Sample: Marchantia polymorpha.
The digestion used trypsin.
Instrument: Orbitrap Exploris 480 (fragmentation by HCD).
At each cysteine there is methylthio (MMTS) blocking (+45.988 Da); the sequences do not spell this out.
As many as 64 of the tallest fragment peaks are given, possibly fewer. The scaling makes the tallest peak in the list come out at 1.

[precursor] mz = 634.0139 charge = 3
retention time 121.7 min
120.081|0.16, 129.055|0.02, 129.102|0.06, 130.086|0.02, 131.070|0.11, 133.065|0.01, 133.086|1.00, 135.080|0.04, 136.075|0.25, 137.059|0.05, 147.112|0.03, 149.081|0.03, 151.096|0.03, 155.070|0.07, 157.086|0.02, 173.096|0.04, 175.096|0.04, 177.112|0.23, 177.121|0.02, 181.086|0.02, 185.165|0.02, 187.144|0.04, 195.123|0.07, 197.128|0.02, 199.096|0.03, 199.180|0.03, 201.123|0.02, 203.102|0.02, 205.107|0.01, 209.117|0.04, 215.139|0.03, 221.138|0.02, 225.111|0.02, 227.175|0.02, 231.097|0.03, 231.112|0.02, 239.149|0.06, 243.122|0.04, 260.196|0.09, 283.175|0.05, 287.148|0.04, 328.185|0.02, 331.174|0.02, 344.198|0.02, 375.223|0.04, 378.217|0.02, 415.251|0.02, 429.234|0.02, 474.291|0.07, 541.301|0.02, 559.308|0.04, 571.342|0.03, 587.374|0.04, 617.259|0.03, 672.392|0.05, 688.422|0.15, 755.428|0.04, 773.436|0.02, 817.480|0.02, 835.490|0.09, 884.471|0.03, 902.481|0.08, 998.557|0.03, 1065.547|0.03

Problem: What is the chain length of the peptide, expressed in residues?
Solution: Length: 16 residues.

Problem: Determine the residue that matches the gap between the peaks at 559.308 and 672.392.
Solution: Between the peaks lies a gap of 113.084, matching leucine or isoleucine (L/I), for which the residue mass is 113.084.

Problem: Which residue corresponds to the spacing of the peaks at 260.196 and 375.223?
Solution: Delta = 115.027; match: aspartate (D) (residue mass 115.027).

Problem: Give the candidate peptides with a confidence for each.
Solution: KTESLLTEYFTIVDLK (prob. 0.99)

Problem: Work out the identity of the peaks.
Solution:
  120.081 imm F
  129.102 y1-H2O
  130.086 y1-NH3
  136.075 imm Y
  147.112 y1
  260.196 y2
  328.185 b6-NH3(2+)
  375.223 y3
  378.217 b7-H2O(2+)
  415.251 internal-SLLT
  429.234 internal-TIVD
  474.291 y4
  541.301 b5-H2O
  559.308 b5
  587.374 y5
  672.392 b6
  688.422 y6
  755.428 b7-H2O
  773.436 b7
  817.480 y7-H2O
  835.490 y7
  884.471 b8-H2O
  902.481 b8
  998.557 y8
  1065.547 b9

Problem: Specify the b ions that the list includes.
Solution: b5, b6, b7, b8 and b9.

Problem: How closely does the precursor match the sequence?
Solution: From the calculated m/z, 634.0153, an error of -2.2 ppm follows.

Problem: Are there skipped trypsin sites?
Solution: 1, on the C-terminal side of K1.